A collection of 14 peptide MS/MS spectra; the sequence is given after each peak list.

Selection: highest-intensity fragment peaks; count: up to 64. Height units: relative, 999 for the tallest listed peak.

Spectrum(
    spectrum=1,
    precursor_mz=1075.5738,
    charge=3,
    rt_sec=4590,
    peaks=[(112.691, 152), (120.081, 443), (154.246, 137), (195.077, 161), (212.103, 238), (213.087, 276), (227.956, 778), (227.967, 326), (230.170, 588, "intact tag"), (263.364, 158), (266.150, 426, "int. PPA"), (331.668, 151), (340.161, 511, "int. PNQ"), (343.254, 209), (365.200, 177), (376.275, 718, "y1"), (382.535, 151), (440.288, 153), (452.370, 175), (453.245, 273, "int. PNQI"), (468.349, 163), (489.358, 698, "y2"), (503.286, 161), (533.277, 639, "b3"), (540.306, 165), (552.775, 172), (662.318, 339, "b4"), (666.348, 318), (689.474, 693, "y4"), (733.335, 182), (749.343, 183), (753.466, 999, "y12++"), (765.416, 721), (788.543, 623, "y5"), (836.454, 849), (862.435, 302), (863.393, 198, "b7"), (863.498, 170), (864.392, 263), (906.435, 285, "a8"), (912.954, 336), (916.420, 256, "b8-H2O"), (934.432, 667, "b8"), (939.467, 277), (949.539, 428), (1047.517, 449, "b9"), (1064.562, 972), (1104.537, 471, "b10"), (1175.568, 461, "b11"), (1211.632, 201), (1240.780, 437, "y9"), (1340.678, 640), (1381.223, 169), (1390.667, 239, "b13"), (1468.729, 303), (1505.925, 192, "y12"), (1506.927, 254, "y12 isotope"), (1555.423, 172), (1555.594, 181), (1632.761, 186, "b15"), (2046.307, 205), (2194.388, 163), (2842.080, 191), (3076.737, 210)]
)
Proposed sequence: (+229.16)-STDEGGSALGATNQNSPPAPNQIVSILK(+229.16)
Estimated confidence: 99%
Molecular formula: C132[13C]8H232N36[15N]2O48
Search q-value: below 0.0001
Order not shown by the fragments: S1-D3, G5-S7, T12-N13, Q14-N15, P17-A19, P20-I23, S25-I26

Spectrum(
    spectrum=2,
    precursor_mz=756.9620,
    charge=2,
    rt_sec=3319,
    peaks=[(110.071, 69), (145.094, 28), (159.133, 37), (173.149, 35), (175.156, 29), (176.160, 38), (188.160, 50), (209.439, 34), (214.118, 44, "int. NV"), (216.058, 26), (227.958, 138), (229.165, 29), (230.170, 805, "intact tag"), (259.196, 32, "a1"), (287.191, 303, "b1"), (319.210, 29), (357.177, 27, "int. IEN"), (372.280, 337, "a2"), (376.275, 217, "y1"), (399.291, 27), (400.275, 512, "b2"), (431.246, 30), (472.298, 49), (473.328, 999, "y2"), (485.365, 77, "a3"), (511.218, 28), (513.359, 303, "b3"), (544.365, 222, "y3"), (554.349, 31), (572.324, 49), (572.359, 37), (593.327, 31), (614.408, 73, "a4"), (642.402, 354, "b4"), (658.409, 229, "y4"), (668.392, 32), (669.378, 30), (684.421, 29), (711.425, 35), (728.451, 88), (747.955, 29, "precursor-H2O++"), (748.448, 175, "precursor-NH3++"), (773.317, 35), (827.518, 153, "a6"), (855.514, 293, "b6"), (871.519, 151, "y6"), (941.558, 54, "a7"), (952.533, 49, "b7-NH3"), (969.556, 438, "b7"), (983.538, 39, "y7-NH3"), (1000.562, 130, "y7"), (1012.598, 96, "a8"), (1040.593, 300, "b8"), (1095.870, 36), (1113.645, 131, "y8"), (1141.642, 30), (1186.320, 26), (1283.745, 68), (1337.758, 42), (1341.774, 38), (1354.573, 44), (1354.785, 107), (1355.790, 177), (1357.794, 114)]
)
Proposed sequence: (+229.16)-GIIENVNAPK(+229.16)
Estimated confidence: 99%
Molecular formula: C62[13C]8H119N15[15N]2O19
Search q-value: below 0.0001
Source protein: Signal peptide peptidase (spp, A7KX19)
Order not shown by the fragments: N5-V6

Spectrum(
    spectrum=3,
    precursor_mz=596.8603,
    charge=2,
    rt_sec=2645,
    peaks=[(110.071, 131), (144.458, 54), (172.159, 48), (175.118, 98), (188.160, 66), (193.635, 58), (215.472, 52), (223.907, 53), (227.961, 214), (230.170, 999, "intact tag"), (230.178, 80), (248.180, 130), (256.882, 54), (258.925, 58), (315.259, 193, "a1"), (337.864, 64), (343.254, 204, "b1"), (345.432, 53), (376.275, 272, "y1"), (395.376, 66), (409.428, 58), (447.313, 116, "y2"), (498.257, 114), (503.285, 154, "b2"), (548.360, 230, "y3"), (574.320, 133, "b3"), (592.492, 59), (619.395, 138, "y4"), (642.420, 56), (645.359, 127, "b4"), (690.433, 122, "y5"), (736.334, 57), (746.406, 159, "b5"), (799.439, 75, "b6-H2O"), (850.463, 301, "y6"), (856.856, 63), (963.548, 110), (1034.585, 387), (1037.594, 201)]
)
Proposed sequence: (+229.16)-IC(+57.02)AATAK(+229.16)
Estimated confidence: 99%
Molecular formula: C46[13C]8H95N11[15N]2O14S
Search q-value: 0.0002
Source protein: Dumpy, isoform Q (dpy, M9PB30)
Order not shown by the fragments: none

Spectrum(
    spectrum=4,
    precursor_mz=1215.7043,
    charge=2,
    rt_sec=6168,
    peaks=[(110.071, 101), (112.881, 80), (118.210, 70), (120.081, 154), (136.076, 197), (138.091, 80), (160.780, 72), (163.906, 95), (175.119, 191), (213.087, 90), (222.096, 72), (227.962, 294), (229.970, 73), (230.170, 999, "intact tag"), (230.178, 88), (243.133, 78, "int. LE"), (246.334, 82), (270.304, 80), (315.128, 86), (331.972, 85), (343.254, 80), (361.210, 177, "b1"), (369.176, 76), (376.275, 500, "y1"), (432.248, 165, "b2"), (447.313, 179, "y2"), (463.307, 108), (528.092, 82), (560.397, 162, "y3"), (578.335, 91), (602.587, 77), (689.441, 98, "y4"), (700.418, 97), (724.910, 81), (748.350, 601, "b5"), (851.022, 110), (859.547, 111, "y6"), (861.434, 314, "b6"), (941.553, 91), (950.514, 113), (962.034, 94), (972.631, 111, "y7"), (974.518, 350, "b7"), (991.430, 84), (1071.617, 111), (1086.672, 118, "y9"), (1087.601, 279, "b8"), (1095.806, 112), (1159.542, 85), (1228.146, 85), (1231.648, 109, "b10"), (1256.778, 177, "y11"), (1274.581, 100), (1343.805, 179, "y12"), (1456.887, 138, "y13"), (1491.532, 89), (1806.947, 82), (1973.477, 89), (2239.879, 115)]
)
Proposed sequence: (+229.16)-MANSDILLSGLGGLGLEIAK(+229.16)
Estimated confidence: 99%
Molecular formula: C102[13C]8H190N24[15N]2O32S
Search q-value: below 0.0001
Source protein: E1 ubiquitin-activating enzyme (Uba1, Q8T0L3)
Order not shown by the fragments: N3-D5, G15-L16

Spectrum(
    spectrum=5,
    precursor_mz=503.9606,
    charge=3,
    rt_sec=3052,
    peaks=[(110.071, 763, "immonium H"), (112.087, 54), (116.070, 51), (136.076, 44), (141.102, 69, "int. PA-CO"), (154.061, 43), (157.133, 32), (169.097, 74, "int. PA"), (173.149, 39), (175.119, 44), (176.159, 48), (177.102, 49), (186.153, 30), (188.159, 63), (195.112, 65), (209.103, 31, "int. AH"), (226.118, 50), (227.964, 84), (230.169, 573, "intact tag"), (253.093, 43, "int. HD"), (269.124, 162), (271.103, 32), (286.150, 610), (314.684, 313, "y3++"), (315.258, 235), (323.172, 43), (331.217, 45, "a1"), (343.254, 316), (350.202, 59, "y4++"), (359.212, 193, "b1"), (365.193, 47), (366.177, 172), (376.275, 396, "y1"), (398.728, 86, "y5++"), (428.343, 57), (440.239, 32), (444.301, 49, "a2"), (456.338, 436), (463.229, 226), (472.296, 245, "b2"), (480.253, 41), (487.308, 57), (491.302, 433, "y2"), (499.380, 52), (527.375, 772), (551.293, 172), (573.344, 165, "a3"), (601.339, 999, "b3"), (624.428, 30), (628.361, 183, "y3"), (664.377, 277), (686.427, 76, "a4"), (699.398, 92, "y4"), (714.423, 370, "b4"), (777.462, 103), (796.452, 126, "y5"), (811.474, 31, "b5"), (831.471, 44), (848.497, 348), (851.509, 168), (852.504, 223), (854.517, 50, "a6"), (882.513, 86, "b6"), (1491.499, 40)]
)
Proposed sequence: (+229.16)-ELEIPAHDK(+229.16)
Estimated confidence: 99%
Molecular formula: C62[13C]8H114N14[15N]2O20
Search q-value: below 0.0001
Source protein: S-methyl-5'-thioadenosine phosphorylase (Mtap, Q9V813)
Order not shown by the fragments: none

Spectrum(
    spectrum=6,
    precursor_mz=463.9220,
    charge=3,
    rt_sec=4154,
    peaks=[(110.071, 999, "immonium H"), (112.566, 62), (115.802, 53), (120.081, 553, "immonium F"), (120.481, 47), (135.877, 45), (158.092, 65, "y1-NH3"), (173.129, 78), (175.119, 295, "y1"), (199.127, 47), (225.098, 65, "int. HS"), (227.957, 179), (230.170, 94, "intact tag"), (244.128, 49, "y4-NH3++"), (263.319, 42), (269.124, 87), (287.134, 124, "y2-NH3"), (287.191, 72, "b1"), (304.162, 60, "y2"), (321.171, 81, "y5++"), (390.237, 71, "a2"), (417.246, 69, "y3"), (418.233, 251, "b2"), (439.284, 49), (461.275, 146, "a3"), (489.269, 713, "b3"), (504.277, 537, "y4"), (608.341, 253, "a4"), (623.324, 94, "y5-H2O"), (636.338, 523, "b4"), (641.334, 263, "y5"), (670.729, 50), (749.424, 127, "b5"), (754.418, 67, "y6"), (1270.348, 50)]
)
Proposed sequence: (+229.16)-GMAFLHSLER
Estimated confidence: 99%
Molecular formula: C59[13C]4H101N16[15N]O16S
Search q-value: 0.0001
Source protein: Integrin-linked kinase (Ilk, Q9NHC7)
Order not shown by the fragments: none

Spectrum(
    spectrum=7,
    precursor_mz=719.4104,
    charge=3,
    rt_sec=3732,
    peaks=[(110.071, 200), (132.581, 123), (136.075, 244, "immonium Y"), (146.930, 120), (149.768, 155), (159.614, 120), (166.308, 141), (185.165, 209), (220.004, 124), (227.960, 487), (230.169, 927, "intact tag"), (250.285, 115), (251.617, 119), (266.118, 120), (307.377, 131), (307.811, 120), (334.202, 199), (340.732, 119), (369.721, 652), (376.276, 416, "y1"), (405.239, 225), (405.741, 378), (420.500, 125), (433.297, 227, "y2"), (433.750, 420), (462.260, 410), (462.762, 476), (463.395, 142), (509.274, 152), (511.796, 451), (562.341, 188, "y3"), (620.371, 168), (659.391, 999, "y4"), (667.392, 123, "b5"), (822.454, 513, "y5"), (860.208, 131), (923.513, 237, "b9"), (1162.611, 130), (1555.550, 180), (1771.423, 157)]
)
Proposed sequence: (+229.16)-TPPAAAAGGVAAAVYPEGK(+229.16)
Estimated confidence: 90%
Molecular formula: C92[13C]8H160N22[15N]2O28
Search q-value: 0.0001
Source protein: Isoform A of C-terminal-binding protein (CtBP, O46036-2)
Order not shown by the fragments: T1-A5, A6-G9, V10-V14

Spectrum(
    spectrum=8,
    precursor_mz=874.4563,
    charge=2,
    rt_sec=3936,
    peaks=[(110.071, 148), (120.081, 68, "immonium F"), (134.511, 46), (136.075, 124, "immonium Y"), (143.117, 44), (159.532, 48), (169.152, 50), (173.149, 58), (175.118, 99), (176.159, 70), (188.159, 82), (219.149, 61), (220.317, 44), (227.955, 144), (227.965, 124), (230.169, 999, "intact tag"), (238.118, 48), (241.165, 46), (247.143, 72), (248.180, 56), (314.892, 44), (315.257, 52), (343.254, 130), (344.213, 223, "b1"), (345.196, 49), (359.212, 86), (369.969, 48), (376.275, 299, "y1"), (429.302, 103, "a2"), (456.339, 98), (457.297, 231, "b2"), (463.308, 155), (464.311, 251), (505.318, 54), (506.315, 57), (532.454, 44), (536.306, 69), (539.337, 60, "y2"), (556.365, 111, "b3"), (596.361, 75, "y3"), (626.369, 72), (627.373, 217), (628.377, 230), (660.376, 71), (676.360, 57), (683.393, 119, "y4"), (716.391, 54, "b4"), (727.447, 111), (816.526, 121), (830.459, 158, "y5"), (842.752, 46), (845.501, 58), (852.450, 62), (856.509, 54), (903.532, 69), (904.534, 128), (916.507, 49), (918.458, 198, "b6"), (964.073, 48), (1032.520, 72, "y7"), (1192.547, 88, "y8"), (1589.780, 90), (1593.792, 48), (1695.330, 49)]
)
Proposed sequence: (+229.16)-NLVC(+57.02)SDFSGYK(+229.16)
Estimated confidence: 99%
Molecular formula: C72[13C]8H124N16[15N]2O23S
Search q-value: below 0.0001
Source protein: NudC domain-containing protein 1 (HSP20, Q9VYT5)
Order not shown by the fragments: S5-D6

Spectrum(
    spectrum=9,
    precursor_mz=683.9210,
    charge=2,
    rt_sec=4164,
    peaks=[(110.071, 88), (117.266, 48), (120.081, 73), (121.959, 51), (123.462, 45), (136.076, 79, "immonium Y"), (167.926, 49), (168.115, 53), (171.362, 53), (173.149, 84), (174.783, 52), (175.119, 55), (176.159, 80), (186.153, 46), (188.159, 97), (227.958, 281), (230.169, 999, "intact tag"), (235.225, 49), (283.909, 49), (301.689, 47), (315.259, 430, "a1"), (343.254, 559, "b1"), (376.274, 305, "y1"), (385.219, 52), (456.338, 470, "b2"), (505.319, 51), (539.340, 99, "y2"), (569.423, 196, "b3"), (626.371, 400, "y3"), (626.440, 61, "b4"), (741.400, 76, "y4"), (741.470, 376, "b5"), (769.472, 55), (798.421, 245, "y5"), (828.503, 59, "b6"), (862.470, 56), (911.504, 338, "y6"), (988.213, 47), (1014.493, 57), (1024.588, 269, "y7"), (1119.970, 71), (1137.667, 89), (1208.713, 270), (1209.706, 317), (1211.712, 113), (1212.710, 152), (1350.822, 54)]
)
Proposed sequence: (+229.16)-ILLGDSYK(+229.16)
Estimated confidence: 99%
Molecular formula: C58[13C]8H109N11[15N]2O17
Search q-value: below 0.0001
Source protein: Replication factor C subunit 2 (RfC4, P53034)
Order not shown by the fragments: none

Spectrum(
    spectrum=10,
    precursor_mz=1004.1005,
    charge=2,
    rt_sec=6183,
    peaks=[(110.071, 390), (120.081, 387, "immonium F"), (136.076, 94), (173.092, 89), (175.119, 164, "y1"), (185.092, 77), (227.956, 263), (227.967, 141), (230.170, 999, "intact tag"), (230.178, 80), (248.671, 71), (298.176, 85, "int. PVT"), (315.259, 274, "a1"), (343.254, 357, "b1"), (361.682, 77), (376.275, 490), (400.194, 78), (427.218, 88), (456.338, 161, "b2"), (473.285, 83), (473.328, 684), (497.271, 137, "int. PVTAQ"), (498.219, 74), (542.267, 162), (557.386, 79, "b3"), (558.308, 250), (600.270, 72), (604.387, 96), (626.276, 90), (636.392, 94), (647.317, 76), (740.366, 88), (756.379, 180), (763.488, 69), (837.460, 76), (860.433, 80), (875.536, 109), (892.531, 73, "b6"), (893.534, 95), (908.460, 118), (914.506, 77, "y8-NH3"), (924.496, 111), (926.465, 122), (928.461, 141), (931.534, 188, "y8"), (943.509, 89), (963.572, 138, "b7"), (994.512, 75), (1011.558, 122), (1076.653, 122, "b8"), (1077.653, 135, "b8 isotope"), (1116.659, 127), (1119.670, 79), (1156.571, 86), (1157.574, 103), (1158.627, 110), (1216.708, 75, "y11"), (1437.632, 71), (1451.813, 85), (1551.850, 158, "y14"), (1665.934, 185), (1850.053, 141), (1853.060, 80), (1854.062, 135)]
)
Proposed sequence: (+229.16)-LLTSFTALPVTAQLFR
Estimated confidence: 99%
Molecular formula: C92[13C]4H156N21[15N]O24
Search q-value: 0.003
Source protein: Gelsolin (Gel, Q07171)
Order not shown by the fragments: S4-F5, P9-F15

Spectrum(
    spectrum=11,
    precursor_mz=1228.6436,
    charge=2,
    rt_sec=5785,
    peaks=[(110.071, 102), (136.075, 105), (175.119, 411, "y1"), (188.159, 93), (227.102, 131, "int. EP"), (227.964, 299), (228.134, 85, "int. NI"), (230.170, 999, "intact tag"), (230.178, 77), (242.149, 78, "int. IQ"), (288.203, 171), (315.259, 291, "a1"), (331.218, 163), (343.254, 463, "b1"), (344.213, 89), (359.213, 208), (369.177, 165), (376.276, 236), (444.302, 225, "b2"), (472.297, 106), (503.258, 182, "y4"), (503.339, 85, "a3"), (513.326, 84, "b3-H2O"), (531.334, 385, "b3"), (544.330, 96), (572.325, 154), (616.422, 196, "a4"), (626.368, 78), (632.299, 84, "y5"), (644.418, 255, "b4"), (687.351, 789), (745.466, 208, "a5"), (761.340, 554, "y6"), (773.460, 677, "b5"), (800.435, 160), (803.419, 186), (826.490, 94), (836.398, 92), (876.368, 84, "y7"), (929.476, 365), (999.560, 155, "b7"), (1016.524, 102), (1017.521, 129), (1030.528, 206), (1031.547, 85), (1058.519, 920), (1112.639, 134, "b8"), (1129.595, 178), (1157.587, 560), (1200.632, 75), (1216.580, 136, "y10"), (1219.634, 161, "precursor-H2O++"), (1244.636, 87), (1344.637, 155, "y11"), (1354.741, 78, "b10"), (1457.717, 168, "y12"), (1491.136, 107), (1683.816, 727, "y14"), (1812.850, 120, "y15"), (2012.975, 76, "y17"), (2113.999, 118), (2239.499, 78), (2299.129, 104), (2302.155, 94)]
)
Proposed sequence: (+229.16)-LTSLEPEIQNILDEEQAER
Estimated confidence: 99%
Molecular formula: C102[13C]4H175N26[15N]O39
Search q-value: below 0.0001
Source protein: RNA helicase (Rs1, Q7JQN4)
Order not shown by the fragments: P6-E7, Q16-E18

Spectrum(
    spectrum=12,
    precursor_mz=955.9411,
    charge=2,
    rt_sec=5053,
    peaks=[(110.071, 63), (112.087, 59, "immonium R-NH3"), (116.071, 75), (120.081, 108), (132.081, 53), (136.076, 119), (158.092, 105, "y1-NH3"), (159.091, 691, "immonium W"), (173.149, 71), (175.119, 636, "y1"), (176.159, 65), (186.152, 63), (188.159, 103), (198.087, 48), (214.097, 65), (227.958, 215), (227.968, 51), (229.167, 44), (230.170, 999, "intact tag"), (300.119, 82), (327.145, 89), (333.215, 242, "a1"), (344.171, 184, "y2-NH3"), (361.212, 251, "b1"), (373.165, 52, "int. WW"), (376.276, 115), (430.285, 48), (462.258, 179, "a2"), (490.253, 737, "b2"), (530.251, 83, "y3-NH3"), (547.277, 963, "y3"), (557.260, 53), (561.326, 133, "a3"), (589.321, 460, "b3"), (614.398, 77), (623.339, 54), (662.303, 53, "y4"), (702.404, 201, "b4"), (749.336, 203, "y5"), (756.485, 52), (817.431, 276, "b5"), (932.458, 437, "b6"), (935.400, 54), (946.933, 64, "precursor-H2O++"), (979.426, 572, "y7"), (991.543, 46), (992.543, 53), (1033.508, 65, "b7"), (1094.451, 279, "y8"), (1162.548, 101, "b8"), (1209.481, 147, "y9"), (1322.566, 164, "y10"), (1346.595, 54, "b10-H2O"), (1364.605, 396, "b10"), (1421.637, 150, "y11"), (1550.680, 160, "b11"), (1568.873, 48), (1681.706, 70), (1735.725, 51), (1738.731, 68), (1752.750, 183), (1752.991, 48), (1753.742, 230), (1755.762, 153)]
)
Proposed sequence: (+229.16)-MEVIDDTESDWWR
Estimated confidence: 99%
Molecular formula: C81[13C]4H124N19[15N]O28S
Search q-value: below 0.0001
Source protein: Tyrosine-protein kinase Src64B (Src64B, P00528)
Order not shown by the fragments: none

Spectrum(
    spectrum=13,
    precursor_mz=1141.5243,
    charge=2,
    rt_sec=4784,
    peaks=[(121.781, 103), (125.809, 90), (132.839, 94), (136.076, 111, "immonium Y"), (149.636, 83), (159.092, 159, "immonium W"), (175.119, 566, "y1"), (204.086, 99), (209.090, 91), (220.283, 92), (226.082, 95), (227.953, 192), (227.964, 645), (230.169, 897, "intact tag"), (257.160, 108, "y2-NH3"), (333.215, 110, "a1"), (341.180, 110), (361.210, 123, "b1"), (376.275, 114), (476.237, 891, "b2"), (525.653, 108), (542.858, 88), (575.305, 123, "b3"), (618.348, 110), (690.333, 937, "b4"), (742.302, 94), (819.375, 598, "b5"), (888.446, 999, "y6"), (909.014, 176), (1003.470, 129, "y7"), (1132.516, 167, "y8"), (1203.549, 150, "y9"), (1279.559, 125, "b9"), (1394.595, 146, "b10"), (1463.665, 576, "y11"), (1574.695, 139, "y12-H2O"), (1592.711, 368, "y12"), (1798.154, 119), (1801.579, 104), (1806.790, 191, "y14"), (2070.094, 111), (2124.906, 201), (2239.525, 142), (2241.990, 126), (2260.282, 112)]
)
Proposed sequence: (+229.16)-MDVDEPYAEDNWQWVR
Estimated confidence: 99%
Molecular formula: C99[13C]4H145N24[15N]O32S
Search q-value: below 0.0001
Order not shown by the fragments: P6-Y7, N11-V15

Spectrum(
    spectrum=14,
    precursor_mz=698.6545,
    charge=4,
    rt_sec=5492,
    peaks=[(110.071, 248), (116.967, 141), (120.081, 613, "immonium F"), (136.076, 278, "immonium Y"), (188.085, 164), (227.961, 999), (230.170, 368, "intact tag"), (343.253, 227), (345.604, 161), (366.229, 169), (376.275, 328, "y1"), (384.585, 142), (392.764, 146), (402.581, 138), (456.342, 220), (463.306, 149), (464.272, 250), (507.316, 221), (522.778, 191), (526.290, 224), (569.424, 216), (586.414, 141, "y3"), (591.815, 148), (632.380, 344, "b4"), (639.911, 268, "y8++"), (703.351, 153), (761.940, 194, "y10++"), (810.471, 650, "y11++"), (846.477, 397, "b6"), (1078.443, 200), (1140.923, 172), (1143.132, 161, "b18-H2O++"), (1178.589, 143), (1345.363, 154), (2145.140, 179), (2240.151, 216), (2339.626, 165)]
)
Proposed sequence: (+229.16)-TSTIVDINVPEDLYIFRPLK(+229.16)
Estimated confidence: 90%
Molecular formula: C124[13C]8H213N27[15N]2O36
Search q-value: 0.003
Order not shown by the fragments: T1-I4, V5-D6, I7-V9, E11-D12, L13-R17, P18-L19

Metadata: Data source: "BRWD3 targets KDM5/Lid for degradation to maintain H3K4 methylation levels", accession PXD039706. Origin (species): Drosophila melanogaster. The sample: material: embryos; time: 18-24 h after egg laying; extract: anti-HA immunoprecipitation; mixed conditions: BRWD3-HA IP and Oregon-R control IP, 3 replicates each. enzyme=trypsin. MS instrument: Orbitrap Fusion | fragmentation: HCD.